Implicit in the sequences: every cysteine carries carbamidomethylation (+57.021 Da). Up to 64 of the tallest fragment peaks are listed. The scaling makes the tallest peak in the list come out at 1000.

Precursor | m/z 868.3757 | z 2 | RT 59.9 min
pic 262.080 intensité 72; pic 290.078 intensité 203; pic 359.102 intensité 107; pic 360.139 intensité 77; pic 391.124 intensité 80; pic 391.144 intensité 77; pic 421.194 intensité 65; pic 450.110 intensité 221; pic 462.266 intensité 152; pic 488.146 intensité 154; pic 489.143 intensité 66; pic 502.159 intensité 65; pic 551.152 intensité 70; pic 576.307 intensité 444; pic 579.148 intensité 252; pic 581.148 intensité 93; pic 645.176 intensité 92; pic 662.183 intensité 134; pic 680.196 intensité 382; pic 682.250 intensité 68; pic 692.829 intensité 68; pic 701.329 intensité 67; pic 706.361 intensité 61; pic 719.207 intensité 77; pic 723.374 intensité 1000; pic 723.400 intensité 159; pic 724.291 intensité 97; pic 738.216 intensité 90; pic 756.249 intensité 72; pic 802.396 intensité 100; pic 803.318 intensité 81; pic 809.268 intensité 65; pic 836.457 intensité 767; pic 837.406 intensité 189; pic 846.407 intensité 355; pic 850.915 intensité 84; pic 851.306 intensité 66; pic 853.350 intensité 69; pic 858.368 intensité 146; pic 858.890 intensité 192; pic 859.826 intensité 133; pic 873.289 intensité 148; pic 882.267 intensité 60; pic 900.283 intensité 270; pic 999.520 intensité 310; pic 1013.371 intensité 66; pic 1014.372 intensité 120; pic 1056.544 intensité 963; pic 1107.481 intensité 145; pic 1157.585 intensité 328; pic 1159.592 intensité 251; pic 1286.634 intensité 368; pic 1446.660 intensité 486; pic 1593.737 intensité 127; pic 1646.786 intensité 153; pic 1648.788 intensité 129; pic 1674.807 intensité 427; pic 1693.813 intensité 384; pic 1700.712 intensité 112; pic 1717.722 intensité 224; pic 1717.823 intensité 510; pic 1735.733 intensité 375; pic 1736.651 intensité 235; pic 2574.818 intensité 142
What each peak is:
- 262.080: a2
- 290.078: b2
- 391.124: CET internal
- 450.110: b3
- 462.266: y4
- 551.152: a4
- 576.307: y5
- 579.148: b4
- 662.183: b5-H2O
- 680.196: b5
- 719.207: b6-H2O
- 723.374: y6
- 836.457: y7
- 882.267: b7-H2O
- 900.283: b7
- 999.520: y8
- 1013.371: b8
- 1056.544: y9
- 1157.585: y10
- 1286.634: y11
- 1446.660: y12
- 1735.733: parent
Sequence: CECETGYIFNSISR (confidence 0.99)
Formula: C72H110N20O26S2
Calculated monoisotopic mass: 1734.7342 Da
Precursor mass error: +1.5 ppm
Matched intensity: 54%
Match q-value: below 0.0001
Order not fixed by the main ion series: C1-E2, S11-R14

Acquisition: Digestion enzyme: trypsin. Spectrometer: timsTOF Pro.